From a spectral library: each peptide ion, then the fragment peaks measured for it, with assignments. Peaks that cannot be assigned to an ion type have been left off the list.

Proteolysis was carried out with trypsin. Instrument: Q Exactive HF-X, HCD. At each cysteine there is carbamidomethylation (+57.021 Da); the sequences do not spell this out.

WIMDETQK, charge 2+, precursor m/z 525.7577
104.055 41 M immonium
129.104 84 y1-H2O
130.088 28 y1-NH3
147.115 45 y1
159.094 55 W immonium
272.180 100 a2
300.175 19 b2
376.226 27 y3
751.340 84 y6
864.423 28 y7
Conf.: secure

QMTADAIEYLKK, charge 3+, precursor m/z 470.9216
102.057 19 E immonium
104.055 20 M immonium
129.104 100 y1-H2O
130.088 26 y1-NH3
136.078 19 Y immonium
145.099 32 int(TA-CO)
147.115 45 y1
173.095 19 int(TA)
242.190 20 int(LK)
275.212 30 y2
288.123 15 int(TAD)
331.702 15 y5-H2O^2+
388.297 17 y3
490.284 17 y8^2+
525.804 16 y9^2+
529.214 40 b5-H2O
551.363 33 y4
600.253 54 b6-H2O
662.396 16 y5-H2O
680.406 69 y5
793.497 17 y6
979.557 18 y8
Conf.: secure

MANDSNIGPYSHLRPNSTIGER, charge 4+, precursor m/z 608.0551
104.055 36 M immonium
136.078 8 Y immonium
175.093 40 a2
175.120 9 y1
202.086 9 int(SN)
203.088 17 b2
230.081 12 int(ND)
317.111 6 int(NDS)
515.284 6 y9^2+
542.956 10 y14^3+
561.966 19 y15^3+
571.828 6 y10^2+
640.354 9 y11^2+
683.872 14 y12^2+
765.406 6 y13^2+
813.933 40 y14^2+
842.444 100 y15^2+
898.985 19 y16^2+
956.009 9 y17^2+
999.532 9 y18^2+
Conf.: secure